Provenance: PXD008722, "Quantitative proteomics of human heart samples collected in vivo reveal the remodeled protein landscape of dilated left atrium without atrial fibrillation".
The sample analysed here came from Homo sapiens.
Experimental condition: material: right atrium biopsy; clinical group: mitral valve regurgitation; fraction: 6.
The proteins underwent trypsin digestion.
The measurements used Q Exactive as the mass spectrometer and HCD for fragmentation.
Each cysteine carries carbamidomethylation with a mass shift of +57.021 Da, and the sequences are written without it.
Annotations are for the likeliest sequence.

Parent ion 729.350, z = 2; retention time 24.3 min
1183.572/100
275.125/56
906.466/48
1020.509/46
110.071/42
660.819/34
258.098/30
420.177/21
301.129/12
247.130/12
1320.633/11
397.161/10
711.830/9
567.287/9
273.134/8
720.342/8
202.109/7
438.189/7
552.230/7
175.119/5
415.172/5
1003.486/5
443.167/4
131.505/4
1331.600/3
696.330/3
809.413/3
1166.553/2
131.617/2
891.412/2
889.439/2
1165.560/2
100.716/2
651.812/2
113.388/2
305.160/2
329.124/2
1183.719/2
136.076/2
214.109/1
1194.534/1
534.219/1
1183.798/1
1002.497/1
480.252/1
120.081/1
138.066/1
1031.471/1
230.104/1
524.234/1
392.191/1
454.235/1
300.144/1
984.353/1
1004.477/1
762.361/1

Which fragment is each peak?
175.119 y1, 480.252 y4, 567.287 y5, 696.330 y6, 809.413 y7, 906.466 y8, 1020.509 y9, 1183.572 y10, 1320.633 y11, 660.819 y11 2+, 275.125 b2, 438.189 b3, 552.230 b4, 762.361 b6, 891.412 b7, 305.160 y2-NH3, 392.191 y3-NH3, 889.439 y8-NH3, 1002.497 y9-H2O, 1003.486 y9-NH3, 1165.560 y10-H2O, 1166.553 y10-NH3, 651.812 y11-H2O 2+, 420.177 b3-H2O, 534.219 b4-H2O, 1031.471 b9-H2O, 247.130 a2, 524.234 a4, 720.342 parent-H2O 2+, 273.134 internal HY-CO, 301.129 internal HY, 415.172 internal HYN, 110.071 imm(H), 120.081 imm(F), 136.076 imm(Y)

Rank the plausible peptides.
HHYNPLESASFR [almost certain, 99%]

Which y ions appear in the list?
y1, y4, y5, y6, y7, y8, y9, y10 and y11.

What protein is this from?
Nebulette (NEBL, O76041), residues 244 to 255.

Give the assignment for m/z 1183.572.
The signal at m/z 1183.572 corresponds to y10, namely the last 10 residues (YNPLESASFR), charge 1+.

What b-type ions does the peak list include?
b2, b3, b4, b6 and b7.